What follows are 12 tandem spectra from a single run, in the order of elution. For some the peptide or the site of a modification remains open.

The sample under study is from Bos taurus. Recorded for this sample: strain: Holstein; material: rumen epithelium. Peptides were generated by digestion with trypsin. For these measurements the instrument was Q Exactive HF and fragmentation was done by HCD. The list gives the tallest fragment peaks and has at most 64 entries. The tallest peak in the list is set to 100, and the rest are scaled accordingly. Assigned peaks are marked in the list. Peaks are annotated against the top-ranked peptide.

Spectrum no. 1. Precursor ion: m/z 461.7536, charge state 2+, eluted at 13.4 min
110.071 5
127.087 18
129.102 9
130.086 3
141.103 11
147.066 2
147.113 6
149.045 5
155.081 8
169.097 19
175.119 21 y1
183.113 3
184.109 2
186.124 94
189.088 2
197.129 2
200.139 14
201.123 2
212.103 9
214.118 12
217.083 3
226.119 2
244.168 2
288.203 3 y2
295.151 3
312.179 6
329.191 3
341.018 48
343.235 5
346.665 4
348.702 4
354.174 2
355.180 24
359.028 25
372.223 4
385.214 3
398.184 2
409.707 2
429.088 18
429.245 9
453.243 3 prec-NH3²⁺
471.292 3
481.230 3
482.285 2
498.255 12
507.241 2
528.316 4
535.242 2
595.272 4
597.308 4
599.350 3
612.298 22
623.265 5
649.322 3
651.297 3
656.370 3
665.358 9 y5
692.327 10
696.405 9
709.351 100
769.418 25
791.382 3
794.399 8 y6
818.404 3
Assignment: KETEFLR
Assignment confidence: favoured

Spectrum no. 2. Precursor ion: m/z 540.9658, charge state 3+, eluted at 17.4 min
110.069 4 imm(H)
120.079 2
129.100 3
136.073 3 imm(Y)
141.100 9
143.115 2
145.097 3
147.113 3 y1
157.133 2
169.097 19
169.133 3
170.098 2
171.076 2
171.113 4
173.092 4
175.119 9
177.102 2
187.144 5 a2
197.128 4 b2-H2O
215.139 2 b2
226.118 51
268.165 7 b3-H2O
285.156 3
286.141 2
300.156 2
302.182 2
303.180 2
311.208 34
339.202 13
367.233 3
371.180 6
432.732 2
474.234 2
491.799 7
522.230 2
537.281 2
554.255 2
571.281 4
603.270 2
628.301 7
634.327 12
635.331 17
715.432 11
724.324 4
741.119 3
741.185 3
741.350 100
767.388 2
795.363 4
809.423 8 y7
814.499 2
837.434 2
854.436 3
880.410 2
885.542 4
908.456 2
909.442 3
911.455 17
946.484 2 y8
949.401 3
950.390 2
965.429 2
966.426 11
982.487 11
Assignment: ITAIYIHPATHQQK
Assignment confidence: probable
Calculated monoisotopic mass: 1619.8784 Da
Further peaks fit a co-eluting peptide: IGNC(cam)PFSQR [z=2] - b2 171.113, y1 175.119, b3 285.156, y2 303.180, y4 537.281, y5 634.327, y8 965.429

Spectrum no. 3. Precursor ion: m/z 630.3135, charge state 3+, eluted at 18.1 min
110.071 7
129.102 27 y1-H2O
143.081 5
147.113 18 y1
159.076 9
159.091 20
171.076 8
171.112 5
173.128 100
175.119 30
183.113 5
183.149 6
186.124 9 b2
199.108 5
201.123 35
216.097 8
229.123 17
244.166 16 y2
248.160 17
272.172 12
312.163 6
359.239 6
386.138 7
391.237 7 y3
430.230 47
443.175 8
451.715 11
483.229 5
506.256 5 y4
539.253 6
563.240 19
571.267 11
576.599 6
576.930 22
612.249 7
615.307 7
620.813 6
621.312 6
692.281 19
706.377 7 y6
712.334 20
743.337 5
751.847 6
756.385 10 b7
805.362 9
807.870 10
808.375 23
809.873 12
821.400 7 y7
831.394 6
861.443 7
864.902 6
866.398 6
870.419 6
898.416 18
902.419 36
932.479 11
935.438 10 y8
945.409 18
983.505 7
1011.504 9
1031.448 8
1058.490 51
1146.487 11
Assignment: GKKPTEDPTNDTVDFPK
Assignment confidence: probable
Calculated monoisotopic mass: 1887.9214 Da
Further peaks fit a co-eluting peptide: IDEPLEGSEDR [z=2] - y1 175.119, y5 563.240, y6 692.281, y8 902.419, y10 1146.487

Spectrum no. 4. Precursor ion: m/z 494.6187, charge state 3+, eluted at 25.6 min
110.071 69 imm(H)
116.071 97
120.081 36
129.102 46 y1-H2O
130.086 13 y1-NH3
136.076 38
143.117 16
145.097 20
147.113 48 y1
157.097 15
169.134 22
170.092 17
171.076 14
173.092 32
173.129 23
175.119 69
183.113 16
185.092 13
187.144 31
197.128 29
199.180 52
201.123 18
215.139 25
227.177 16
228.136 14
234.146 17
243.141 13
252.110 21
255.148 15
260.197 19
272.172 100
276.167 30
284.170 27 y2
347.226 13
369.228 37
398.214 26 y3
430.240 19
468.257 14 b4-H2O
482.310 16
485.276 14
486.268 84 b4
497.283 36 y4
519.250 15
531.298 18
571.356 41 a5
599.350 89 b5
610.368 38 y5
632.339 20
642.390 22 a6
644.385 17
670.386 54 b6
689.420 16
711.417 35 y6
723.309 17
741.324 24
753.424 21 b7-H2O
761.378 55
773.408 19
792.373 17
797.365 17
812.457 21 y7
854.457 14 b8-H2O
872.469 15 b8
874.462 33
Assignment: RLESIATTLVNHK
Assignment confidence: secure
Calculated monoisotopic mass: 1480.8362 Da

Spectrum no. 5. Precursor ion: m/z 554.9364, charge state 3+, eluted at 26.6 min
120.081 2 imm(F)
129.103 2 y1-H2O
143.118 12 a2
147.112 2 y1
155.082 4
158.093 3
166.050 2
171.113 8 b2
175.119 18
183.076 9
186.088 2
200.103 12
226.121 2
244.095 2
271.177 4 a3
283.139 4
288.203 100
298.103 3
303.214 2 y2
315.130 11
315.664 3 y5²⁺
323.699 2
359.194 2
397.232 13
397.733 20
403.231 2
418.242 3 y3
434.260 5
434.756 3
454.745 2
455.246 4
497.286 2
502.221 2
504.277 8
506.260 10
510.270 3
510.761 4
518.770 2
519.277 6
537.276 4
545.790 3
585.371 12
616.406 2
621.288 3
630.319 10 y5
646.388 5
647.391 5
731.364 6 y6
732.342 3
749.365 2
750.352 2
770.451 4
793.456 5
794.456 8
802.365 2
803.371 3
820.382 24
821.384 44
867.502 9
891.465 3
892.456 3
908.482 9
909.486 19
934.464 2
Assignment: LGQEFDEITPDDRK
Assignment confidence: probable
Calculated monoisotopic mass: 1661.7897 Da

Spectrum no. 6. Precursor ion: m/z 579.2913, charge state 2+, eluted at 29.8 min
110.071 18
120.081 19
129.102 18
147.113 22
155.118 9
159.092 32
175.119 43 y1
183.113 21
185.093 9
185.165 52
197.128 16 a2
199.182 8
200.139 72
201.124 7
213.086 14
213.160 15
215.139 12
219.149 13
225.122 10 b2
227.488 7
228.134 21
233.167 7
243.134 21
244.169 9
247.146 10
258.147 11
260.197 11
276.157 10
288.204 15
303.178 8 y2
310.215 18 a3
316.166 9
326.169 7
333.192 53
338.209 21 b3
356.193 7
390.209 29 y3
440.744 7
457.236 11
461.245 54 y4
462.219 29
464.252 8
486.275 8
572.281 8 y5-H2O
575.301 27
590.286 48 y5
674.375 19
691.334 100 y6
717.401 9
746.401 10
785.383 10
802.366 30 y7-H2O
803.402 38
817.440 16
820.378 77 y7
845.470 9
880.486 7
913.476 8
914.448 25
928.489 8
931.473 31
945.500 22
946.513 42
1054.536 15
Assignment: (pyro)-QLIETEASQR
Assignment confidence: secure
Calculated monoisotopic mass: 1156.5724 Da

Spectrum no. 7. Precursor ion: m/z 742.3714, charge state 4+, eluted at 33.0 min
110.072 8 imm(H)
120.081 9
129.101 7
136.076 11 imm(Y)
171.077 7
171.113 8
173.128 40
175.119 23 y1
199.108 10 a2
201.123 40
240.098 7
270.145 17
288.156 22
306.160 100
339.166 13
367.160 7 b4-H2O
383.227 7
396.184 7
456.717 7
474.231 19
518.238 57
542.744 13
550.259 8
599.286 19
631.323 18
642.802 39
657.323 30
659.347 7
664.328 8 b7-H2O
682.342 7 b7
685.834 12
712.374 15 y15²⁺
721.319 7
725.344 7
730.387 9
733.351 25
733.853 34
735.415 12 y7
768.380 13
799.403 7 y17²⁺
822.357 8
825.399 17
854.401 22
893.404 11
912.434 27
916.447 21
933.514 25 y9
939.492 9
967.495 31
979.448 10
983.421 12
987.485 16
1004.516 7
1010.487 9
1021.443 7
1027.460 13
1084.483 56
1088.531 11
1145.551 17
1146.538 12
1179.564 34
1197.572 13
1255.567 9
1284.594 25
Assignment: EPSAPSIPTPTYQSSPAGGHAPTPPTPAPR
Assignment confidence: uncertain

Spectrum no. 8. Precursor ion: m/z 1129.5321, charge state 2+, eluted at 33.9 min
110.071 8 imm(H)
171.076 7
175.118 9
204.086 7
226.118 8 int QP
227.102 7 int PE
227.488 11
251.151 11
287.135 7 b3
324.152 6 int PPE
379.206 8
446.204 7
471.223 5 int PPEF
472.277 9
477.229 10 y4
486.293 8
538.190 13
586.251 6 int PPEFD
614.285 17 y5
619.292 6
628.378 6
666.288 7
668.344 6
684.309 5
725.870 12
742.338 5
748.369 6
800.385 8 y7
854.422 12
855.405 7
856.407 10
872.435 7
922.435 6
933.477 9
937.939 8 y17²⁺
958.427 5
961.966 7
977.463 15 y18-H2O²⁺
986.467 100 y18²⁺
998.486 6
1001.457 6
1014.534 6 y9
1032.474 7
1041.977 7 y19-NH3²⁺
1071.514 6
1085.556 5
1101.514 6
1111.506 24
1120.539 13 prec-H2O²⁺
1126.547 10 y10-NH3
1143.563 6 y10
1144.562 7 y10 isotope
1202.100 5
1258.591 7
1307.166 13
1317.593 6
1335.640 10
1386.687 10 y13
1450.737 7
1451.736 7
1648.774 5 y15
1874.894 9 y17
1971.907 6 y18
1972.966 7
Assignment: SAQPPEFDSGVETLSVHTDNK
Assignment confidence: probable
Calculated monoisotopic mass: 2257.0499 Da

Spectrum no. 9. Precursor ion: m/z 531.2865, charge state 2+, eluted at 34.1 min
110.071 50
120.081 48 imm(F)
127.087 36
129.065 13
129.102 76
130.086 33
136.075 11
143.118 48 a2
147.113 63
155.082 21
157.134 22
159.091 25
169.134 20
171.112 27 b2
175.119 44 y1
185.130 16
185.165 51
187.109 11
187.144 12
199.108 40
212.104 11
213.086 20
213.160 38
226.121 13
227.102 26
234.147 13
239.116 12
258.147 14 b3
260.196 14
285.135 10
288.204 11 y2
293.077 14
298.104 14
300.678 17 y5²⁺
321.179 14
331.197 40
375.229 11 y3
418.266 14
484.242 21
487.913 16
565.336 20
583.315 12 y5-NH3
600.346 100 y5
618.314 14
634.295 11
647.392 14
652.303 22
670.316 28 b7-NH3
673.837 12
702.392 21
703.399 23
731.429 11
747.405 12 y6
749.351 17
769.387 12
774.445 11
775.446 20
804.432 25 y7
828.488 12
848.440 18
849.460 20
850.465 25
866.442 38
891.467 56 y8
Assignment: GLSGFPQSLR
Assignment confidence: probable
Calculated monoisotopic mass: 1060.5665 Da
Further peaks fit a co-eluting peptide: AGPEADAQFHFTGIK [z=3] - b2 129.065, y1 147.113, y2 260.196, y4 418.266, y5 565.336, y6 702.392, y7 849.460

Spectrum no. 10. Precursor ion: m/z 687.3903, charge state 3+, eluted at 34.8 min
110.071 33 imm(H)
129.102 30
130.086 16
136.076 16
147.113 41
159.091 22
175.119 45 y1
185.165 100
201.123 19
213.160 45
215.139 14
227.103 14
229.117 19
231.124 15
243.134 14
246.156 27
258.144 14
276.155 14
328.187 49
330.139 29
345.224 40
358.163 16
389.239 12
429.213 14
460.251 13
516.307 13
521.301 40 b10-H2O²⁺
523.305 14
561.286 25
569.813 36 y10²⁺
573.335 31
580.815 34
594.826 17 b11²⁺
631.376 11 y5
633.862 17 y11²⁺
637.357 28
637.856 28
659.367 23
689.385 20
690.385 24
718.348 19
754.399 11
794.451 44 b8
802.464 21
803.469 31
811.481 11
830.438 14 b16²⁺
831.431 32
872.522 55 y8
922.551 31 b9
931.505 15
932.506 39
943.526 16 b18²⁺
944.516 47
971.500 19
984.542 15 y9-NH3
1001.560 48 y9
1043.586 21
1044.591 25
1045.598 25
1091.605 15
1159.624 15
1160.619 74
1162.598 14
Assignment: AALGRPLDKHEGALETLLR
Assignment confidence: probable
Calculated monoisotopic mass: 2059.1538 Da

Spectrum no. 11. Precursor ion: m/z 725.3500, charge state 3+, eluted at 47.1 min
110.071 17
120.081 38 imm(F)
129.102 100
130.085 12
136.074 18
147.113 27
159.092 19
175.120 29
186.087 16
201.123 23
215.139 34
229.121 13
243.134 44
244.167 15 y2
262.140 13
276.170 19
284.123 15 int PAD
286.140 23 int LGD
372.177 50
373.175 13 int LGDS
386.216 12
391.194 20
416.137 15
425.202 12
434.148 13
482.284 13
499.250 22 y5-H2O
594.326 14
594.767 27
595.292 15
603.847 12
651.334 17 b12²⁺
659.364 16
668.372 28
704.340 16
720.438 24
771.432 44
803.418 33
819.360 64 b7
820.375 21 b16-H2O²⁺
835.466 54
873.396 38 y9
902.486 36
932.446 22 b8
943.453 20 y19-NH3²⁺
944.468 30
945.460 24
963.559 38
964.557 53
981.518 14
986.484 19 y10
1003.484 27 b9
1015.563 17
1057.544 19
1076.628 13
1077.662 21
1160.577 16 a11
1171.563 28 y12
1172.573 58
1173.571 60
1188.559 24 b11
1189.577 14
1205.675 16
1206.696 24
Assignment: DRPSFSEIANALGDSPADSKP
Assignment confidence: probable
Calculated monoisotopic mass: 2173.0287 Da
Further peaks fit a co-eluting peptide: IEEIKDFLLTAR [z=2] - y1 175.120, b2 243.134, b3 372.177, y6 720.438, y7 835.466, y8 963.559

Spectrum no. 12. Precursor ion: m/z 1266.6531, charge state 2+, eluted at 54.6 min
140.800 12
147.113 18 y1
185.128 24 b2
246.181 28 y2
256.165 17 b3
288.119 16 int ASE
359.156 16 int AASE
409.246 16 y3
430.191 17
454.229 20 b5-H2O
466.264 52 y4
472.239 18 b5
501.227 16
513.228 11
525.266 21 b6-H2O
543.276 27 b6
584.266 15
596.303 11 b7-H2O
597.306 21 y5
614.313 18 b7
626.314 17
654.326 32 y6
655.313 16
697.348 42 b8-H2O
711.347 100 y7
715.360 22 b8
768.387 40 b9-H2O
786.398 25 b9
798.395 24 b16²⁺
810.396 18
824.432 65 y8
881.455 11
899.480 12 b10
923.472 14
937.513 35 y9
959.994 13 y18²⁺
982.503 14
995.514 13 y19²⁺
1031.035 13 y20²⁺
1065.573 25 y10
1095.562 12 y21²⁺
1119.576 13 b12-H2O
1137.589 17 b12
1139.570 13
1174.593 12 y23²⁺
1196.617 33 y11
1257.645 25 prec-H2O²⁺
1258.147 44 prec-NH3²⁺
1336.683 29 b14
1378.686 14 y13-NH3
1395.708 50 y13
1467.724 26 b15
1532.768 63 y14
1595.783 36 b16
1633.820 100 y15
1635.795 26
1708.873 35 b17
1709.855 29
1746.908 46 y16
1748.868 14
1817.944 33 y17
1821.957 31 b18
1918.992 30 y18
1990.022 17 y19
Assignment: LAASEAATAITHQAMQILGGMGYVK
Assignment confidence: secure
Calculated monoisotopic mass: 2531.2876 Da